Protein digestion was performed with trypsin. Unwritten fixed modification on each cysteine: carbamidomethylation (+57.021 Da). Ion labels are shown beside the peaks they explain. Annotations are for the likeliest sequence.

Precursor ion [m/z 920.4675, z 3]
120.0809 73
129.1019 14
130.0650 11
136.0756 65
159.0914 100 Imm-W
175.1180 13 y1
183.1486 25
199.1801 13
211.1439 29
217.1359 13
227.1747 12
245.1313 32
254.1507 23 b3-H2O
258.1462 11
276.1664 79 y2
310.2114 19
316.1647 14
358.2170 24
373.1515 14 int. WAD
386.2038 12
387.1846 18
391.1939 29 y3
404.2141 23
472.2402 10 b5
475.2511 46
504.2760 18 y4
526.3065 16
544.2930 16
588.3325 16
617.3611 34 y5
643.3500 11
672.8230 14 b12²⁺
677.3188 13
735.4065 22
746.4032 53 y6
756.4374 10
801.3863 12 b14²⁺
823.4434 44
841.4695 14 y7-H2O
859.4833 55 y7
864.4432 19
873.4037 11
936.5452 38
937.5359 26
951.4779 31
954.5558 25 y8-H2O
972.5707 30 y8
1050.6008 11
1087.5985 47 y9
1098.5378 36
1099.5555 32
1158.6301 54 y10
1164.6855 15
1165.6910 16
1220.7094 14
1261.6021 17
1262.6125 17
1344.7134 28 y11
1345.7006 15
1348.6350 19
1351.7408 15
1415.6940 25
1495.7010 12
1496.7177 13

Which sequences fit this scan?
ATVAEWKDSLNEAWADLLELLDTR
Certainty: very high, 99%
Runners-up: none in contention
Further peaks fit a co-eluting peptide: LLSGVGIGGSIPIVFSYFSEFLAQEK [z=3] - b2 227.1747 | y3 404.2141 | y4 475.2511 | y5 588.3325 | y6 735.4065 | y7 864.4432 | y8 951.4779 | y9 1098.5378 | y10 1261.6021 | y11 1348.6350 | y12 1495.7010